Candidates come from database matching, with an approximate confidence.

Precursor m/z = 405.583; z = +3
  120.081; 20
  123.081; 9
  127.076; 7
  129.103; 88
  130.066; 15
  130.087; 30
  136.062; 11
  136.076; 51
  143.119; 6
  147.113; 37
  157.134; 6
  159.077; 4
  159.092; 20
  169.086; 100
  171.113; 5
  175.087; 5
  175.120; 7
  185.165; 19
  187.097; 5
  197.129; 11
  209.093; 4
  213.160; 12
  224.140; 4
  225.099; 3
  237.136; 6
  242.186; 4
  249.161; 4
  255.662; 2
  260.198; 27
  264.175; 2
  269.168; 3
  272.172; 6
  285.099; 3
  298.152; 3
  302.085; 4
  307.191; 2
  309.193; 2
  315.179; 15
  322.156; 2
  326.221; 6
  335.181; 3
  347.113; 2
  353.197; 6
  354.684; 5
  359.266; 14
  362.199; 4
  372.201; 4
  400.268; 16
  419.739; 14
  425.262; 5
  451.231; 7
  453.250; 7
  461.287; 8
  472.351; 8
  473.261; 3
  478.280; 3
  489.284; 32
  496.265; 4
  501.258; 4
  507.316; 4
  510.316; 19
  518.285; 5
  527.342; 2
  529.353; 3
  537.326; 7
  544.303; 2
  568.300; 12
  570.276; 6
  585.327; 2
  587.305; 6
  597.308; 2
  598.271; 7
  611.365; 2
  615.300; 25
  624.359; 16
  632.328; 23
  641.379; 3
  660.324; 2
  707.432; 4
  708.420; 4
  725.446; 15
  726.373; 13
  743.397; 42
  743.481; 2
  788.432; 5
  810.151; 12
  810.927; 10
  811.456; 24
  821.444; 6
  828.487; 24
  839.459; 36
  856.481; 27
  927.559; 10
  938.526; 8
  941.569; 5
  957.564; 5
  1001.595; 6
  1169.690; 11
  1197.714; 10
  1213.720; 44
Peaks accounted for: 147.113 y1, 260.198 y2, 359.266 y3, 472.351 y4, 159.077 b2, 315.179 b3, 501.258 b4, 615.300 b5, 743.397 b6, 372.201 b6++, 856.481 b7, 478.280 b8++, 129.103 y1-H2O, 130.087 y1-NH3, 242.186 y2-H2O, 298.152 b3-NH3, 598.271 b5-NH3, 726.373 b6-NH3, 839.459 b7-NH3, 419.739 b7-H2O++, 938.526 b8-NH3, 473.261 a4, 587.305 a5, 828.487 a7, 585.327 int RWNK, 159.092 immonium W
Possible peptides:
* GTRWNKIVLK 99%
Formula: C56H95N17O13
Calculated monoisotopic mass: 1213.7295 Da
Intensity explained: 39%
Protein match: Ubiquitin-like protein 5 (UBL5, Q9BZL1)
Protein positions: 36-45
Taxon: Homo sapiens
Order not fixed by the main ion series: G1-T2

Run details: The sample was obtained from Homo sapiens. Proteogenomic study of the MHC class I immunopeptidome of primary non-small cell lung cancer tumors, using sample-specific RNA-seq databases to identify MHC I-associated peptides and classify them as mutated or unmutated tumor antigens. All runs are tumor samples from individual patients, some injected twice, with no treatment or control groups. Sample conditions: material: lung tumor tissue; clinical group: non-small cell lung carcinoma; extract: MHC class I immunoprecipitation (W6/32), eluted peptides. Digestion protocol: none (no protease). Run on orbitrap.